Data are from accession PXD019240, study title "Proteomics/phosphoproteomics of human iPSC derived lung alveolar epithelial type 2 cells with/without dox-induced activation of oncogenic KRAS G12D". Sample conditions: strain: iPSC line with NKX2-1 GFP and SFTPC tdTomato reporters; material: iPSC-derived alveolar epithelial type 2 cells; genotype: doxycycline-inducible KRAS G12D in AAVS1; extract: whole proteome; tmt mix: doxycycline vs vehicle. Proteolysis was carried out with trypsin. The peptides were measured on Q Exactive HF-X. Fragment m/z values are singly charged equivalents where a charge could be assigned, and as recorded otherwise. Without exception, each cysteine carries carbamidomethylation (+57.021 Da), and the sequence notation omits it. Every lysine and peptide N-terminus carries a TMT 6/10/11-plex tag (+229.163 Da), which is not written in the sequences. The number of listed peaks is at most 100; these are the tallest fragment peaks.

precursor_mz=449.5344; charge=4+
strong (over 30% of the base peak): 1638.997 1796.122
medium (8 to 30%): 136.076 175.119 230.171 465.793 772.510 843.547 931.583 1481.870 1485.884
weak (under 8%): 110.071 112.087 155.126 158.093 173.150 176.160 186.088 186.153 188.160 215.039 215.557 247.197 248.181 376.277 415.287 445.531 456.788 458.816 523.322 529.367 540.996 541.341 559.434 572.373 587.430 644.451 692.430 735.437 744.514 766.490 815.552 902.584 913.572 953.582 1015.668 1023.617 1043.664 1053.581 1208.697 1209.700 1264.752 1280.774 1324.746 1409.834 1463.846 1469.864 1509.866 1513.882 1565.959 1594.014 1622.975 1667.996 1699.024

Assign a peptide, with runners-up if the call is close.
{"KGQASLYGKR": "firm, 99%"}

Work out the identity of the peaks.
R-NH3 immonium: 112.087
Y immonium: 136.076
y1-NH3: 158.093
y1: 175.119
intact tag: 230.171
b5-H2O²⁺: 456.788
b5²⁺: 465.793
a1: 559.434
y3-NH3: 572.373
b1: 587.430
b2: 644.451
y4-NH3: 735.437
a3: 744.514
b3: 772.510
a4: 815.552
b4: 843.547
a6: 1015.668
y7: 1023.617
b6: 1043.664
y9: 1208.697

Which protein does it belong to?
SWI/SNF complex subunit SMARCC1 (SMARCC1, Q92922), residues 346 to 355.